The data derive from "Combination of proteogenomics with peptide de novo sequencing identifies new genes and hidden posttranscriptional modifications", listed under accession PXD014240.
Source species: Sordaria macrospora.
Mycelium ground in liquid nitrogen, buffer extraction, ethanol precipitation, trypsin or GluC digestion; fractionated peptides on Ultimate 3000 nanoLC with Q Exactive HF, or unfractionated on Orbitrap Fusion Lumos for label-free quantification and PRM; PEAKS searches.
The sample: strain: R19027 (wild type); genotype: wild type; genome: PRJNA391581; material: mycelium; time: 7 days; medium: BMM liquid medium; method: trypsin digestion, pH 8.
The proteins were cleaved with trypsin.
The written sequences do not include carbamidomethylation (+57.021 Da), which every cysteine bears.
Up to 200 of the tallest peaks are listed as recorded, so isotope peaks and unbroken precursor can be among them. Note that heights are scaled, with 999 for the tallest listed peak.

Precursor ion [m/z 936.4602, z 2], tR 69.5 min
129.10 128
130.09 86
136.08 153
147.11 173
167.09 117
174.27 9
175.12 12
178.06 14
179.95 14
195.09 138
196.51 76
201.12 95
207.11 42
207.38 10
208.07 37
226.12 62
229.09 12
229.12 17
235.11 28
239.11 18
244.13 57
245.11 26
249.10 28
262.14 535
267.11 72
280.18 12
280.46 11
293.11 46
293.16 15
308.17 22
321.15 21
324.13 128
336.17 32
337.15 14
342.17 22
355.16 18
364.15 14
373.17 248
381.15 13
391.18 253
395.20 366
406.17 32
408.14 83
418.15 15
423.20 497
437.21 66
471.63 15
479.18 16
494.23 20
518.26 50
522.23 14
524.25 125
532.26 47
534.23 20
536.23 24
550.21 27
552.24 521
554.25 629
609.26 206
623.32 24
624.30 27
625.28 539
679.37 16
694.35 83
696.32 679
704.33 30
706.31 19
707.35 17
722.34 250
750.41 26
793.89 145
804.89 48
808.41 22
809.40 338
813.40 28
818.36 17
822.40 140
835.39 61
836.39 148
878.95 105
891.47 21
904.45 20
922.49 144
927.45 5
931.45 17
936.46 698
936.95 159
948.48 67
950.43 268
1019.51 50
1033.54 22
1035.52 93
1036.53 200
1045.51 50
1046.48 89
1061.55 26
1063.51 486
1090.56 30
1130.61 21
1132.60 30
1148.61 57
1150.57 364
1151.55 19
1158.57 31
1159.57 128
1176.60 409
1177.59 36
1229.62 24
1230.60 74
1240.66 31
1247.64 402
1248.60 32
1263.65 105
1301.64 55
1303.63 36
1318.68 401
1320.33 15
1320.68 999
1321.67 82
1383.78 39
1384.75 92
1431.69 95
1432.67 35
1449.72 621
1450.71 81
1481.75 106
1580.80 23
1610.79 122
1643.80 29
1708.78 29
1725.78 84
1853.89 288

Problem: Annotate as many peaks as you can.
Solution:
y1-NH3: 130.09
imm Y: 136.08
y1: 147.11
int. GH-CO: 167.09
int. GH: 195.09
a2: 201.12
int. AY-CO: 207.11
int. NN: 229.09
b2: 229.12
int. AY: 235.11
int. HE-CO: 239.11
y2-H2O: 244.13
y2-NH3: 245.11
int. HE-H2O: 249.10
y2: 262.14
int. HE: 267.11
int. YE: 293.11
int. LGH: 308.17
int. GHE: 324.13
int. LNN: 342.17
int. AYE: 364.15
y3-H2O: 373.17
int. GHEG: 381.15
y3: 391.18
a4: 395.20
int. YED: 408.14
b4: 423.20
int. LGHE: 437.21
int. AYED: 479.18
a5: 524.25
b10^2: 532.26
b5-H2O: 534.23
y4-H2O: 536.23
b5: 552.24
y4: 554.25
b6: 609.26
y5: 625.28
a7: 694.35
y6: 696.32
b7: 722.34
y14^2: 793.89
y7: 809.40
y15-H2O^2: 813.40
y15^2: 822.40
b8: 836.39
y16^2: 878.95
y8: 922.49
p-H2O^2: 927.45
p^2: 936.46
b9: 950.43
y9-NH3: 1019.51
a10: 1035.52
y9: 1036.53
b10-H2O: 1045.51
b10-NH3: 1046.48
b10: 1063.51
a11: 1148.61
y10: 1150.57
b11-NH3: 1159.57
b11: 1176.60
b12-H2O: 1229.62
b12-NH3: 1230.60
b12: 1247.64
y11: 1263.65
b13-NH3: 1301.64
b13: 1318.68
y12: 1320.68
y13: 1449.72
b14: 1481.75
b15: 1610.79
y15: 1643.80
b16-NH3: 1708.78

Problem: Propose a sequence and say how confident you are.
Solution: DLGHEGLNNLLAAYEDK
Posterior probability: 99%

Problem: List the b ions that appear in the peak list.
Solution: b2, b4, b5, b6, b7, b8, b9, b10, b11, b12, b13, b14 and b15.